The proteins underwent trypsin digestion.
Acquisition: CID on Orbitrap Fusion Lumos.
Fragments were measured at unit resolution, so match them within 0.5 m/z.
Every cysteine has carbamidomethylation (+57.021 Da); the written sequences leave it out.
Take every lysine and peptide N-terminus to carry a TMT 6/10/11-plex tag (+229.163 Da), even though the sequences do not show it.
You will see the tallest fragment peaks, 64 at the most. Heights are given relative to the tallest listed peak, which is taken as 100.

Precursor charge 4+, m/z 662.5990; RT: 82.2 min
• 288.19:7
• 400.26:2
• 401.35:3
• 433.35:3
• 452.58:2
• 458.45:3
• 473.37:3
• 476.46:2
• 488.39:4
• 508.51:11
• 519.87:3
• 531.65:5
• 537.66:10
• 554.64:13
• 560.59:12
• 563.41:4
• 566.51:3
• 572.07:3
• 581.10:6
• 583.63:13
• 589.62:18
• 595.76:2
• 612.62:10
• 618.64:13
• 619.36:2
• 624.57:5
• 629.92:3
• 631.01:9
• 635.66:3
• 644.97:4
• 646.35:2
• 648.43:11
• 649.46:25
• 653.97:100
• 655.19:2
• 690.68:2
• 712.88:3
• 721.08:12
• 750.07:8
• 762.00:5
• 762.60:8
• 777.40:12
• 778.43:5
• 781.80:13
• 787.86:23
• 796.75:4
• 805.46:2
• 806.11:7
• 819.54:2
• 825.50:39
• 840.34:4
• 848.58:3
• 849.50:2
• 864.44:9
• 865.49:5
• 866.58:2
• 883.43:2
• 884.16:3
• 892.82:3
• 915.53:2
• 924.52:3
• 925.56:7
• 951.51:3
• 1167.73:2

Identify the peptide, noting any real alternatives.
ELLTHHLSPPPASSSSECSLIR (confidence 99%)

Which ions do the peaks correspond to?
288.19  y2+
401.35  y3+
488.39  y4+
508.51  b12+++
537.66  b7++ or b13+++
648.43  y5+
721.08  b18+++
762.00  b12++
777.40  y6+
778.43  y6+ iso1
787.86  y15++
825.50  b21+++
864.44  y7+
865.49  y7+ iso1
951.51  y8+